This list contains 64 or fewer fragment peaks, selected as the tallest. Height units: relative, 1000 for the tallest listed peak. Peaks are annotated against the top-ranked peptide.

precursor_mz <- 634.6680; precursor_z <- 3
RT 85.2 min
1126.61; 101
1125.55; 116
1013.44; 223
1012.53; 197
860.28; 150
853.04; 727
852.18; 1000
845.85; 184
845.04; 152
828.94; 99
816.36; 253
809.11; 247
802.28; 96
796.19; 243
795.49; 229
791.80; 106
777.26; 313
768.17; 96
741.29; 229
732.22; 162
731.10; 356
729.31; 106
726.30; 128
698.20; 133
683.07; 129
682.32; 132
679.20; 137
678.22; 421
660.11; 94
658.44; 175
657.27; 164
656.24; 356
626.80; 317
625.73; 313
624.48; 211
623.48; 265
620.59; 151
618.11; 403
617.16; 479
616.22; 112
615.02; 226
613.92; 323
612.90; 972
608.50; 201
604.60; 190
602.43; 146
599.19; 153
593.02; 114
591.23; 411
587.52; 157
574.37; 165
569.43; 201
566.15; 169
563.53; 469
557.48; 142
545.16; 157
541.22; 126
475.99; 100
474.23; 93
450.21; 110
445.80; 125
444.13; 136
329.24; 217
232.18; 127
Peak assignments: y3+ +GPR 329.24; y5+ +DF 591.23; y6+ +S 678.22; y7+ +V 777.26; y8++ +L 445.80; y11++ +EAL 602.43; y15++ 845.85; b8++ 450.21; b9+ +L 1012.53; b10+ +L 1125.55; b10++ 563.53; b11++ +V 612.90; b12++ +S 656.24; y6+ M+1 679.20; b10+ M+1 1126.61
Best hit: VLDELEEALLVSDFGPR (prob. 90%)
PTMs: none | Calculated mass: 1900.9782 Da | Explained intensity: 29% | Backbone bonds with an ion: 8 of 16 | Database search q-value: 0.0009 | Precursor neutral mass: 1900.982 Da | Stretches of unproven order: V1-L2, D3-E6, E7-A8, D13-F14, G15-R17

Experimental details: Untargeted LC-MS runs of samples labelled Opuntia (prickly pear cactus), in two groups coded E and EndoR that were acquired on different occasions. Enzymatic digestion was performed using trypsin. The technique used to fragment the peptides was CID. The fragment scans are low resolution (about ±0.5 m/z).